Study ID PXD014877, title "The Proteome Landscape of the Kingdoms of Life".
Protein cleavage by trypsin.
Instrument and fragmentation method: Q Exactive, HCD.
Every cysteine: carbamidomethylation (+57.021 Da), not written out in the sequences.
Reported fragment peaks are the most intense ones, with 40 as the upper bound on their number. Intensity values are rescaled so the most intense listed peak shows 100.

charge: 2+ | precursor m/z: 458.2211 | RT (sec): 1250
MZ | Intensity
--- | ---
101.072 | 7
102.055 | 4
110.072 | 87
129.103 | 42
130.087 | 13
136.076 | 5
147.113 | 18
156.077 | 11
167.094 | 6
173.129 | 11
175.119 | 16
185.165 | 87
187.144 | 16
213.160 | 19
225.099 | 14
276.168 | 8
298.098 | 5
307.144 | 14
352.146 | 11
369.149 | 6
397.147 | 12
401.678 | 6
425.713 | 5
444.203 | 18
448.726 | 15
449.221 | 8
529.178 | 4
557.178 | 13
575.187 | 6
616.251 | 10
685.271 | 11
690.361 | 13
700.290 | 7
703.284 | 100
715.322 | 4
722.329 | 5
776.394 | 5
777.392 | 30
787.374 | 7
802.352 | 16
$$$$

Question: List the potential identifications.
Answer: {"LVSGDHCK": 0.99}

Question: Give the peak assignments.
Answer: imm. H (110.072) | y1-H2O (129.103) | y1-NH3 (130.087) | y1 (147.113) | a2 (185.165) | b2 (213.160) | HC internal (298.098) | y2 (307.144) | y6^2 (352.146) | SGDH internal (397.147) | y7^2 (401.678) | y3 (444.203) | precursor-H2O^2 (449.221) | y5 (616.251) | y6-H2O (685.271) | y6 (703.284) | y7 (802.352)

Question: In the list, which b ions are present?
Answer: b2.

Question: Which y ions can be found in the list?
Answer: y1, y2, y3, y5, y6 and y7.